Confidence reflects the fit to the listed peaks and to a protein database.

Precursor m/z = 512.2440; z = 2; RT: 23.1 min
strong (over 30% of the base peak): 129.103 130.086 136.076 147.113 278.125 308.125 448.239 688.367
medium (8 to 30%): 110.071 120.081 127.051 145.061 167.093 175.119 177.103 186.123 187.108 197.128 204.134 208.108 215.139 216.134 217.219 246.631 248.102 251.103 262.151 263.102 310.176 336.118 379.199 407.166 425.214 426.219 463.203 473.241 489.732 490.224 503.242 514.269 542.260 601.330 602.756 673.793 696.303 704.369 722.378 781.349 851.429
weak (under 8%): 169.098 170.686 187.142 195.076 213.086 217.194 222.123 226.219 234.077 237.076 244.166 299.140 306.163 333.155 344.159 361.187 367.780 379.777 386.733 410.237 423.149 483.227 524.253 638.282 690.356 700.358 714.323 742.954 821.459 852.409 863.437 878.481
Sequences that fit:
- (+57.02)-DYSKYYK [toss-up]
- D(+57.02)YSKYYK [long shot]
The fragments leave the site open.
Protein: Keratin, type I cytoskeletal 10 (KRT10, P13645) | Position in protein: 195-201 | Species: Homo sapiens | Precursor neutral mass: 1022.473 Da
Peak labels (first sequence):
129.103,y1-H2O
130.086,y1-NH3
136.076,immonium Y
145.061,a1
147.113,y1
308.125,a2
310.176,y2
336.118,b2
361.187,internal YSK-H2O
379.199,internal YSK
423.149,b3
426.219,y6++
473.241,y3
503.242,parent-H2O++
542.260,internal YSKY
601.330,y4
688.367,y5
696.303,b5-H2O
851.429,y6

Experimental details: The specimen is from Homo sapiens. The peptides come from proteins digested with trypsin. Recorded with HCD fragmentation (instrument: Q Exactive).